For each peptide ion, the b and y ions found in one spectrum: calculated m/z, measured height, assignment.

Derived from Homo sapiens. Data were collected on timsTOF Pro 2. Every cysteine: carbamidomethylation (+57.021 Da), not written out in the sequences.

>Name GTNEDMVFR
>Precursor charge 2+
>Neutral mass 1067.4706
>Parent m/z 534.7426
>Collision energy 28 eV
m/z  int  ion
273.119  8  b3
322.187  32  y2
402.162  9  b4
421.256  83  y3
517.189  11  b5
552.296  57  y4
648.229  11  b6
667.323  100  y5
747.298  10  b7
796.366  71  y6
894.366  10  b8
910.409  77  y7
1011.456  5  y8

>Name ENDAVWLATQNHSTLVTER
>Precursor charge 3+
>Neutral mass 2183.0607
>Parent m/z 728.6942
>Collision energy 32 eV
m/z  int  ion
359.120  12  b3
405.209  14  y3
430.157  18  b4
471.754  13  y8^2
504.278  11  y4
528.775  25  y9^2
529.225  22  b5
592.805  19  y10^2
617.362  13  y5
643.328  28  y11^2
678.847  64  y12^2
690.321  23  b12^2
715.305  18  b6
718.409  7  y6
735.389  52  y13^2
805.441  11  y7
828.389  9  b7
828.429  100  y14^2
877.963  36  y15^2
899.426  10  b8
913.481  23  y16^2
942.500  17  y8
970.995  14  y17^2
1000.473  7  b9
1028.016  10  y18^2
1056.543  11  y9
1184.602  17  y10
1285.650  5  y11
1356.687  10  y12

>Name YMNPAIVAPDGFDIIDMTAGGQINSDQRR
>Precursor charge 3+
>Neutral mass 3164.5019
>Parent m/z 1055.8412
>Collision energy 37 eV
m/z  int  ion
409.154  100  b3
577.244  38  b5
690.328  27  b6
789.396  31  b7
860.433  33  b8
1016.523  6  y8
1153.545  41  y21^2
1189.064  23  y22^2
1238.598  17  y23^2
1295.140  20  y24^2
1379.185  35  y26^2

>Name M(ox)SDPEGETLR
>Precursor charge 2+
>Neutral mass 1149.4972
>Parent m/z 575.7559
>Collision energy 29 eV
m/z  int  ion
235.075  77  b2
288.203  38  y2
575.315  52  y5
576.197  23  b5
916.437  100  y8